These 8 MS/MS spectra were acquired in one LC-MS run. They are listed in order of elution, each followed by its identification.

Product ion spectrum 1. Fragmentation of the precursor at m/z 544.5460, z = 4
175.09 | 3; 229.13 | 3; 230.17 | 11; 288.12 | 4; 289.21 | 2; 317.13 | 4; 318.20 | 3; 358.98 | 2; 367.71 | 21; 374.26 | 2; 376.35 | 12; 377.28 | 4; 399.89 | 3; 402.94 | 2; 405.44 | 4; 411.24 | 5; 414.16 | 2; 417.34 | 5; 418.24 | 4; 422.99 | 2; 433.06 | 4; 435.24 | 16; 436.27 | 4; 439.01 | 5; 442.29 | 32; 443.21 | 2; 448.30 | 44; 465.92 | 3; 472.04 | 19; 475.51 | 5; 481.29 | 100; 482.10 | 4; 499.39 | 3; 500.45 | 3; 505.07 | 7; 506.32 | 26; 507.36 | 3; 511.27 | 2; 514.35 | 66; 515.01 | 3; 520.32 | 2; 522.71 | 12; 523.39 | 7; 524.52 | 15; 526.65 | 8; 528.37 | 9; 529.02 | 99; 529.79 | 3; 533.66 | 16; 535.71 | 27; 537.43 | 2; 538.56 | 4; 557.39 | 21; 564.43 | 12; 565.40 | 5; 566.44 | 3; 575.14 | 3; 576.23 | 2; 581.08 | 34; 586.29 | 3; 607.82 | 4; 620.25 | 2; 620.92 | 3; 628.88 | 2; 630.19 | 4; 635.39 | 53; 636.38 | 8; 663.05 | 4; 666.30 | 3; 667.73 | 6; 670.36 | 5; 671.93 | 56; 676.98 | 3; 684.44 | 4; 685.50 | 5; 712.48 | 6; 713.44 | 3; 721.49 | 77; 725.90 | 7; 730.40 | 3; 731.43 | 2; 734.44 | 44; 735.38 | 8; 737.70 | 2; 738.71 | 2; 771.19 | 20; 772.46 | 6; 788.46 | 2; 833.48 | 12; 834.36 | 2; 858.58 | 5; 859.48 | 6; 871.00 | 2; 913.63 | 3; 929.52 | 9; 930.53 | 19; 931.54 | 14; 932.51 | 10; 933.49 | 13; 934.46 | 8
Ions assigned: y1 +R at 175.09, y2 +I at 288.12, y3 +F at 435.24, y4 +A at 506.32, y5 +E at 635.39, y6 +V at 734.44, y6++ at 367.71, y7 +V at 833.48, y8++ +Q at 481.29, b8++ at 564.43, b10++ +SQ at 671.93, b10+++ at 448.30, b11++ +V at 721.49, b12++ +V at 771.19, b12+++ at 514.35, b13+++ +E at 557.39, b14+++ +A at 581.08, y3 iso1 at 436.27, y4 iso1 at 507.36, y5 iso1 at 636.38, y6 iso1 at 735.38, y7 iso1 at 834.36
Call: [TMT6plex]-ANHPHNVQSQVVEAFIR (0.99)
Molecular formula: C93[13C]4H152N29[15N]O27 | Monoisotopic mass: 2174.1548 Da | Cleavages seen: 9 of 16 | Taxon: Homo sapiens | Order taken from the database: A1-Q8

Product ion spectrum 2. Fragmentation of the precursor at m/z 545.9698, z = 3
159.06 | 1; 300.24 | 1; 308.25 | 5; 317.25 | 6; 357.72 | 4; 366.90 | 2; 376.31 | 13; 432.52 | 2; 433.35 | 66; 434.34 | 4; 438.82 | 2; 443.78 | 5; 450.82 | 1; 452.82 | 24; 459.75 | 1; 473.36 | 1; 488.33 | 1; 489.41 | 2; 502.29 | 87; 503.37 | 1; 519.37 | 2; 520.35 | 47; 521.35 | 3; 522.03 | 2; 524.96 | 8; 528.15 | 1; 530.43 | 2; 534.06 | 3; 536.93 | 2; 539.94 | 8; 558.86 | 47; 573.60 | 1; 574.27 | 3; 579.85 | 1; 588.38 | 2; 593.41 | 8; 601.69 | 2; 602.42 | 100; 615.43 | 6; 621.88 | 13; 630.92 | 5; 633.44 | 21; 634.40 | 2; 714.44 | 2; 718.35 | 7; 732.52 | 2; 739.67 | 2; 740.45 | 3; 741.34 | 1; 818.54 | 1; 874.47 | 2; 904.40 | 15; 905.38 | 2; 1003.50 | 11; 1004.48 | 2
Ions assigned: y1 +K[TMT6plex] at 376.31, y2 +G at 433.35, y3 +S at 520.35, y4 +L at 633.44, y4++ at 317.25, y5 +V at 732.52, y5++ at 366.90, b4 at 718.35, b5 +W at 904.40, b5++ at 452.82, b6 +V at 1003.50, b6++ at 502.29, b7++ +L at 558.86, b8++ +S at 602.42, b9++ +G at 630.92, y5-H2O at 714.44, y5-H2O++ at 357.72, b5-H2O++ at 443.78, b8-H2O++ at 593.41, b9-H2O++ at 621.88, p-H2O+++ at 539.94, immonium W at 159.06, y2 iso1 at 434.34, y3 iso1 at 521.35, y4 iso1 at 634.40, b5 iso1 at 905.38, b6 iso1 at 1004.48
Call: [TMT6plex]-C[Carbamidomethyl]QEAWVLSGK[TMT6plex] (0.99)
Molecular formula: C67[13C]8H120N16[15N]2O20S | Monoisotopic mass: 1634.8856 Da | Cleavages seen: 6 of 9 | Taxon: Homo sapiens | Order taken from the database: C1-A4

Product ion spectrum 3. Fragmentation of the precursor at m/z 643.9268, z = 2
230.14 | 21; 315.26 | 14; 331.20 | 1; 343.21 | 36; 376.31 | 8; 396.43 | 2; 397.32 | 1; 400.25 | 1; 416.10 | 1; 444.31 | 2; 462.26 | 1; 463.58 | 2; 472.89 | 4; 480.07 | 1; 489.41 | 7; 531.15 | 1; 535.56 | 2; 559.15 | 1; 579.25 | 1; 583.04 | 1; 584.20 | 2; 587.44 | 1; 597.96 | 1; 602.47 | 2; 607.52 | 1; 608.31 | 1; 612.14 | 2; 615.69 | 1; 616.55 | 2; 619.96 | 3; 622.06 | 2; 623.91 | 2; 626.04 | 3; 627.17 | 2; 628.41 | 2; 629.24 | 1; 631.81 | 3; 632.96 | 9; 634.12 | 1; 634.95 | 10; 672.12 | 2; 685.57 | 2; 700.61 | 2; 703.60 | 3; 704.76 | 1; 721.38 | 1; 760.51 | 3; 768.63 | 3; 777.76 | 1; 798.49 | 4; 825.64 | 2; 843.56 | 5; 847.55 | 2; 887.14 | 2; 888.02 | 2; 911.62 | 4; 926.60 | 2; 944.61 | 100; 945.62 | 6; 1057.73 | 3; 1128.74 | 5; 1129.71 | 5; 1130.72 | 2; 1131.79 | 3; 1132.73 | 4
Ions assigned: y1 +K[TMT6plex] at 376.31, y2 +L at 489.41, y3 +I at 602.47, y4 +T at 703.60, y5 +G at 760.51, y7 +PS at 944.61, y7++ at 472.89, b1 +[TMT6plex]-I at 343.21, b6 at 798.49, b7 +L at 911.62, y7-H2O at 926.60, a1 at 315.26, p-H2O++ at 634.95, y4 iso1 at 704.76, y7 iso1 at 945.62
Call: [TMT6plex]-IPSGTILK[TMT6plex] (0.99)
Molecular formula: C54[13C]8H109N11[15N]2O15 | Monoisotopic mass: 1285.8375 Da | Cleavages seen: 6 of 7 | Taxon: Homo sapiens | Order taken from the database: P2-S3

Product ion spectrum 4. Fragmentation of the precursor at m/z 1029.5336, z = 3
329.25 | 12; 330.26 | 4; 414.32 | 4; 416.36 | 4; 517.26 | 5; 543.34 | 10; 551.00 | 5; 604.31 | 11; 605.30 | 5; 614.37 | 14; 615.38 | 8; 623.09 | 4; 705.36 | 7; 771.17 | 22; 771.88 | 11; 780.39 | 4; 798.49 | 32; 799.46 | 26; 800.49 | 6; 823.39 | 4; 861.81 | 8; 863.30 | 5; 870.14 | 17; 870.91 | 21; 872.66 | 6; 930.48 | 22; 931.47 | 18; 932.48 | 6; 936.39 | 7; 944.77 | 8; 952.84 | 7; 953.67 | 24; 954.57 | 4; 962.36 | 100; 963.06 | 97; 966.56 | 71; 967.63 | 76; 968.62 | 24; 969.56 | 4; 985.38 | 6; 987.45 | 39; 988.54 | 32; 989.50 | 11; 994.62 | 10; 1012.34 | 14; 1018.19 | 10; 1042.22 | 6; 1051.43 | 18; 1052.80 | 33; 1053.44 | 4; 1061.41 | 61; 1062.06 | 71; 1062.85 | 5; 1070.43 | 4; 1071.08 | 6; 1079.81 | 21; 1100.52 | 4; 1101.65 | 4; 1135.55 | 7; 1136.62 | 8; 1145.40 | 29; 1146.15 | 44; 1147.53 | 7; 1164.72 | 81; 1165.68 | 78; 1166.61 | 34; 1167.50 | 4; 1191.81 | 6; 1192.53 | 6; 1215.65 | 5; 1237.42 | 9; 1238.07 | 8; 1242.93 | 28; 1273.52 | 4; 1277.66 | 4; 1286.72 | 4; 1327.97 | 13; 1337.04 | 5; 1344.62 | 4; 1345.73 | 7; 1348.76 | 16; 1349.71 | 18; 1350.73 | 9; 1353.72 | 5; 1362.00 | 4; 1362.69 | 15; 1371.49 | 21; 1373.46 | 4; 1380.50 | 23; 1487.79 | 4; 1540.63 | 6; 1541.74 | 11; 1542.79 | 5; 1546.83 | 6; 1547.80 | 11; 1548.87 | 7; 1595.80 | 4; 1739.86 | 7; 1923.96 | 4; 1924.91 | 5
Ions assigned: y3 +PGR at 329.25, y4 +S at 416.36, y5 +T at 517.26, y6 +S at 604.31, y7 +T at 705.36, y9 +PQ at 930.48, y10 +G at 987.45, y11 +L at 1100.52, y11++ at 551.00, y12 +D at 1215.65, y13 +E at 1344.62, y15 +PV at 1540.63, y15++ at 771.17, y17++ +PT at 870.14, y19++ +PS at 962.36, y20++ +T at 1012.34, y21++ +P at 1061.41, y23++ +PA at 1145.40, y25++ +PS at 1237.42, b2 +[TMT6plex]-LA at 414.32, b3 +E at 543.34, b4 +A at 614.37, b6 +PS at 798.49, b8 +PA at 966.56, b10 +PT at 1164.72, b12 +PS at 1348.76, b14 +PT at 1546.83, b22++ at 1191.81, b6-H2O at 780.39, y6 iso1 at 605.30
Call: [TMT6plex]-LAEAPSPAPTPSPTPVEDLGPQTSTSPGR (0.99)
Molecular formula: C131[13C]4H217N34[15N]O47 | Monoisotopic mass: 3085.5771 Da | Cleavages seen: 19 of 28 | Taxon: Homo sapiens | Order taken from the database: L1-A2, P5-S6, P7-A8, P11-S12, P13-T14, P15-V16, P21-Q22, P27-R29

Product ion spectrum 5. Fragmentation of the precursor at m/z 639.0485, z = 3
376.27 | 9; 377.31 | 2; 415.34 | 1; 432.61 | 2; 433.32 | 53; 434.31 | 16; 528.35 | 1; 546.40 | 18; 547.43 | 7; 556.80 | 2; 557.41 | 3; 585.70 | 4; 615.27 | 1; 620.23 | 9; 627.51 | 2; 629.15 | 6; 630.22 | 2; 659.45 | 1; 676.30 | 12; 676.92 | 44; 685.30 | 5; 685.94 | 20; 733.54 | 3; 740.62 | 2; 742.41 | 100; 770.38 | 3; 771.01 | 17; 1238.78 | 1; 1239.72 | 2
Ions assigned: y1 +K[TMT6plex] at 376.27, y2 +G at 433.32, y3 +L at 546.40, y4 +L at 659.45, b8++ at 556.80, b9++ +G at 585.70, b12++ +SLL at 742.41, b13++ +G at 770.38, b11-H2O++ at 676.30, y1 iso1 at 377.31, y2 iso1 at 434.31, y3 iso1 at 547.43
Call: [TMT6plex]-ALNIVDQEGSLLGK[TMT6plex] (0.90)
Molecular formula: C79[13C]8H149N19[15N]2O26 | Monoisotopic mass: 1914.1192 Da | Cleavages seen: 6 of 13 | Taxon: Homo sapiens | Order taken from the database: A1-E8

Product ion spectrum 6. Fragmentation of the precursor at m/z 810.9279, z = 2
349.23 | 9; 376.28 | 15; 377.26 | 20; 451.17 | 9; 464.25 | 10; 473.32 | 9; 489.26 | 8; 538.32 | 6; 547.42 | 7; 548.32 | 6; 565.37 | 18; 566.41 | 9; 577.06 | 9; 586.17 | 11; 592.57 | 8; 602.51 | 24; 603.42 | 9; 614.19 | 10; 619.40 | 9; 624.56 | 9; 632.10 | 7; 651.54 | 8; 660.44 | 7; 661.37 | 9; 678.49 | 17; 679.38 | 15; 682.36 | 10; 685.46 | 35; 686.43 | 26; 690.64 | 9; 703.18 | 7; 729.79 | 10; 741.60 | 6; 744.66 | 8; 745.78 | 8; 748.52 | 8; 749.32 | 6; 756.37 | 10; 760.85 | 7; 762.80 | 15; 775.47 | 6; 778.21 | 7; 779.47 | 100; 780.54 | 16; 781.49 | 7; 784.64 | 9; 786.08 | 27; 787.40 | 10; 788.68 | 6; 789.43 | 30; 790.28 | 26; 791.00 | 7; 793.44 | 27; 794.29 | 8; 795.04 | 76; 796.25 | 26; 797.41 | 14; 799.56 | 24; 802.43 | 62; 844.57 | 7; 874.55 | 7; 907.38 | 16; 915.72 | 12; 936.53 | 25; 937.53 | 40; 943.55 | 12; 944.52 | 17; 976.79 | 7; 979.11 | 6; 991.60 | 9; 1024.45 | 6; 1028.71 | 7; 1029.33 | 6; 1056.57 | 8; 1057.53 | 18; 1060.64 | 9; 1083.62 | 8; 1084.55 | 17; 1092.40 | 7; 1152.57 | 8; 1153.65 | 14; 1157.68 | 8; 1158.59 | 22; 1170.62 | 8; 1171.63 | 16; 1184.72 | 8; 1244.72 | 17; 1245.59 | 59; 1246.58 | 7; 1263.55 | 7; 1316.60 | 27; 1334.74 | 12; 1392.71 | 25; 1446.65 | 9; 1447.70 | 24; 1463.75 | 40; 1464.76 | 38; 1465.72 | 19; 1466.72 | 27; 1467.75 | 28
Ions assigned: y3 +YIR at 451.17, y4 +S at 538.32, y5 +F at 685.46, y7 +EE at 943.55, y8 +I at 1056.57, y9 +T at 1157.68, y10 +S at 1244.72, b1 +[TMT6plex]-F at 377.26, b2 +S at 464.25, b3 +T at 565.37, b4 +I at 678.49, b6 +EE at 936.53, b7 +F at 1083.62, b8 +S at 1170.62, b10 +YI at 1446.65, b3-H2O at 547.42, b4-H2O at 660.44, b5-H2O at 789.43, b8-H2O at 1152.57, a1 at 349.23
Call: [TMT6plex]-FSTIEEFSYIR (0.99)
Molecular formula: C73[13C]4H114N15[15N]O22 | Monoisotopic mass: 1619.8398 Da | Cleavages seen: 8 of 10 | Taxon: Homo sapiens | Order taken from the database: Y9-I10

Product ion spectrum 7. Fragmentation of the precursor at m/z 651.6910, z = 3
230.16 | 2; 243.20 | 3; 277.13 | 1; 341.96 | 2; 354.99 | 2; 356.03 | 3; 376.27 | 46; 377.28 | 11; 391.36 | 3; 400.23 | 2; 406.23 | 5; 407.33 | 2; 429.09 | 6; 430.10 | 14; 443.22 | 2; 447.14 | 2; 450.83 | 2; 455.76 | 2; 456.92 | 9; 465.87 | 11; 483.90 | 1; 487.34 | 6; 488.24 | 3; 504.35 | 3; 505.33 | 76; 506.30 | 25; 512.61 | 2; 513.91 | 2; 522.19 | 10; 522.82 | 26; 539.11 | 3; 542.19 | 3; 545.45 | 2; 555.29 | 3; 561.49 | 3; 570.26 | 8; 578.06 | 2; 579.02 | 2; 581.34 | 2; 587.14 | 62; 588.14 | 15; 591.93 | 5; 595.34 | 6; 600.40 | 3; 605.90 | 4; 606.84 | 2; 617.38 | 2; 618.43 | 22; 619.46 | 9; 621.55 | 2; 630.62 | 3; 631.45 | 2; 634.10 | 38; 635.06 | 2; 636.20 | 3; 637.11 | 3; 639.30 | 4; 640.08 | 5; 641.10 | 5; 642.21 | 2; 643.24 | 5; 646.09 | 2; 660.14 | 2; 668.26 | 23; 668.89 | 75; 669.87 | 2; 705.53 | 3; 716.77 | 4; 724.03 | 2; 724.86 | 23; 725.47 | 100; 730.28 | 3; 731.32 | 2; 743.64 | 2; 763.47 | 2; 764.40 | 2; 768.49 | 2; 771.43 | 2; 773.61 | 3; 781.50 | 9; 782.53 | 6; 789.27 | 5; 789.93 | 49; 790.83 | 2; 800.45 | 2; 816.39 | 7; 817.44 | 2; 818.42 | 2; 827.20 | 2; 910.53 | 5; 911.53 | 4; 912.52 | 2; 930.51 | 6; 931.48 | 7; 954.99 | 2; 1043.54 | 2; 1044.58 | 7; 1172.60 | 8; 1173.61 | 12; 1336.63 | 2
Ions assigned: y1 +K[TMT6plex] at 376.27, y2 +E at 505.33, y3 +L at 618.43, y4 +Y at 781.50, y4++ at 391.36, y5 +E at 910.53, b4 at 730.28, b6 +SL at 930.51, b6++ at 465.87, b7 +L at 1043.54, b7++ at 522.19, b8 +E at 1172.60, b8++ at 587.14, b9++ +Y at 668.26, b10++ +L at 724.86, y2-H2O at 487.34, y3-H2O at 600.40, y4-H2O at 763.47, b6-H2O++ at 456.92, y1 iso1 at 377.28, y2-H2O iso1 at 488.24, y2 iso1 at 506.30, y3 iso1 at 619.46, b4 iso1 at 731.32, y4 iso1 at 782.53
Call: [TMT6plex]-ENEQSLLEYLEK[TMT6plex] (0.99)
Molecular formula: C81[13C]8H143N17[15N]2O29 | Monoisotopic mass: 1952.0508 Da | Cleavages seen: 7 of 11 | Taxon: Homo sapiens | Order taken from the database: E1-Q4, S5-L6

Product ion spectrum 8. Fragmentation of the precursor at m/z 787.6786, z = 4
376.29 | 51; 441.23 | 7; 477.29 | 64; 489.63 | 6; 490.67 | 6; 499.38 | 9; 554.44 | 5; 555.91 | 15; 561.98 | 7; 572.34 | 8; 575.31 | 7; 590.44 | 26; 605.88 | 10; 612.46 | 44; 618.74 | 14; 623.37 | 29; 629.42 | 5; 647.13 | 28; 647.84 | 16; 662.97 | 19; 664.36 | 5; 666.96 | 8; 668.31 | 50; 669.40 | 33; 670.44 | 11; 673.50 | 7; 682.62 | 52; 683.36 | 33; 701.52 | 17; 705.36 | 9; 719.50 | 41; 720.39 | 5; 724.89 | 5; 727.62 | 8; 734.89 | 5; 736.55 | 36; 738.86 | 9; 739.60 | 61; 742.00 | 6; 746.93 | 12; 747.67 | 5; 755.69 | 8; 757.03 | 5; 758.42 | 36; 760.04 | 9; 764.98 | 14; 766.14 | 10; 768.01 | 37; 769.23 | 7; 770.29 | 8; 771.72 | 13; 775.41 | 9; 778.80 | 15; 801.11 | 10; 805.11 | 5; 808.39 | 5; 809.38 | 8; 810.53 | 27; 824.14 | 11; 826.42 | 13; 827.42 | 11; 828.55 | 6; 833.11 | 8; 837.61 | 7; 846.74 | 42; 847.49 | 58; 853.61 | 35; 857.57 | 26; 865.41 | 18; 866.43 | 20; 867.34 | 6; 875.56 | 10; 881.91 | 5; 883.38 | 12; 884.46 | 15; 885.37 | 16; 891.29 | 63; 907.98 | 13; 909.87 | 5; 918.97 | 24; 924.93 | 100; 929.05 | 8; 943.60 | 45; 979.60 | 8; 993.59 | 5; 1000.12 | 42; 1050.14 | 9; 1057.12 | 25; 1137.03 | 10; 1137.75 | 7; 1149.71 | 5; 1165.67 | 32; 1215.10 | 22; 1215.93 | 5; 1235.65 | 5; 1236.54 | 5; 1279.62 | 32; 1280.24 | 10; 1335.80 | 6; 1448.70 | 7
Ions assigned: y1 +K[TMT6plex] at 376.29, y2 +T at 477.29, y3 +L at 590.44, y4 +E at 719.50, y6 +GV at 875.56, y8 +NC[Carbamidomethyl] at 1149.71, y8++ at 575.31, y13++ at 810.53, b3 +[TMT6plex]-NER at 629.42, b7++ at 499.38, b8++ +L at 555.91, b9++ +L at 612.46, b10++ +T at 662.97, b11++ +F at 736.55, b12++ +G at 764.98, b15++ +GQT at 907.98, b16++ +A at 943.60, b17++ +L at 1000.12, b18++ +N at 1057.12, b19++ +C[Carbamidomethyl] at 1137.03, b20++ +G at 1165.67, b21++ +V at 1215.10, b22++ +E at 1279.62, y3-H2O at 572.34, y4-H2O at 701.52, b7-H2O at 979.60, b14++ or y6-H2O at 857.57, y4 iso1 at 720.39
Call: [TMT6plex]-NERPDGVLLTFGGQTALNC[Carbamidomethyl]GVELTK[TMT6plex] (0.99)
Molecular formula: C131[13C]8H229N35[15N]2O43S | Monoisotopic mass: 3146.6800 Da | Cleavages seen: 17 of 24 | Taxon: Homo sapiens | Order taken from the database: N1-R3, P4-V7, G13-T15

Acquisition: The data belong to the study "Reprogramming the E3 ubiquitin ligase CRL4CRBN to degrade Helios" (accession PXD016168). The sample material stems from Homo sapiens. Recorded for this sample: run type: fraction series; strain: Jurkat; material: cells; health: T-cell acute lymphoblastic leukemia cell line; time: 4 hours; tmt channels: vehicle (DMSO) x3, ALV1 1 µM, ALV2 1 µM; fraction: 7. The digesting enzyme was trypsin. Precursors were fragmented using CID; instrument: Orbitrap Fusion Lumos. The fragment scans are low resolution (about ±0.5 m/z).